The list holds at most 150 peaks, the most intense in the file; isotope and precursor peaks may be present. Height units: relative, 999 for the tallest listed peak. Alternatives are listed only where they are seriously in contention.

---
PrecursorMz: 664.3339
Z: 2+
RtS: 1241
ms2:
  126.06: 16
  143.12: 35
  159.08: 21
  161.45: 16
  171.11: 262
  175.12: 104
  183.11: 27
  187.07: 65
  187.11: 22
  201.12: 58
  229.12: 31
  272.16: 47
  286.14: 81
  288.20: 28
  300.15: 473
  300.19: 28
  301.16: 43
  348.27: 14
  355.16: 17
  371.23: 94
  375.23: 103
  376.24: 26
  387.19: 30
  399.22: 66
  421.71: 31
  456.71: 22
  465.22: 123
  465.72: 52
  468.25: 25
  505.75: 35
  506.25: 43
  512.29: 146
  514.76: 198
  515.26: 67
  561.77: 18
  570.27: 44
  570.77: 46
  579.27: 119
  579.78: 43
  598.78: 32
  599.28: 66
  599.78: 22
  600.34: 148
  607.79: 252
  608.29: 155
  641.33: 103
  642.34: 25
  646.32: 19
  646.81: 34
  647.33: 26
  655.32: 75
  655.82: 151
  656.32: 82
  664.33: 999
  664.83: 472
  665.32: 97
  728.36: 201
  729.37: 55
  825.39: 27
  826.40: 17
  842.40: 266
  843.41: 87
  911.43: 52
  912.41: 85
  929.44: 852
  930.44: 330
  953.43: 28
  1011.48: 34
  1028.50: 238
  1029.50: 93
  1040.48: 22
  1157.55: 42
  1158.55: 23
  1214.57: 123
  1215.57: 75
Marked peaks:
mz,ion
175.12,y1
288.20,y2
375.23,y3
512.29,y4
641.33,y5
728.36,y6
842.40,y7
421.71,y7²⁺
929.44,y8
465.22,y8²⁺
1028.50,y9
514.76,y9²⁺
1157.55,y10
579.27,y10²⁺
1214.57,y11
607.79,y11²⁺
171.11,b2
300.15,b3
399.22,b4
953.43,b9
825.39,y7-NH3
911.43,y8-H2O
912.41,y8-NH3
456.71,y8-NH3²⁺
1011.48,y9-NH3
505.75,y9-H2O²⁺
506.25,y9-NH3²⁺
570.27,y10-H2O²⁺
570.77,y10-NH3²⁺
598.78,y11-H2O²⁺
599.28,y11-NH3²⁺
468.25,b5-H2O
143.12,a2
272.16,a3
371.23,a4
655.32,precursor-H2O²⁺
655.82,precursor-NH3²⁺
664.33,precursor²⁺
159.08,int. GE-CO
183.11,int. SL-H2O
187.07,int. GE
187.11,int. VS
201.12,int. SL
229.12,int. EV
286.14,int. GEV
301.16,b3 M+1
376.24,y3 M+1
465.72,y8²⁺ M+1
515.26,y9²⁺ M+1
579.78,y10²⁺ M+1
599.78,y11-NH3²⁺ M+1
608.29,y11²⁺ M+1
642.34,y5 M+1
656.32,precursor-NH3²⁺ M+1
664.83,precursor²⁺ M+1
729.37,y6 M+1
843.41,y7 M+1
930.44,y8 M+1
1029.50,y9 M+1
1158.55,y10 M+1
1215.57,y11 M+1
Match: LGEVSNSEHSLR, confident
Modified residues: none | Monoisotopic mass: 1326.6528 Da | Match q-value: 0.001 | Neutral mass: 1326.653 Da | Specificity: one end was not made by the enzyme | Order not fixed by the main ion series: none

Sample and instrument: Digestion: trypsin. Mass spectrometer: Orbitrap Exploris 480. Fragmentation method: HCD.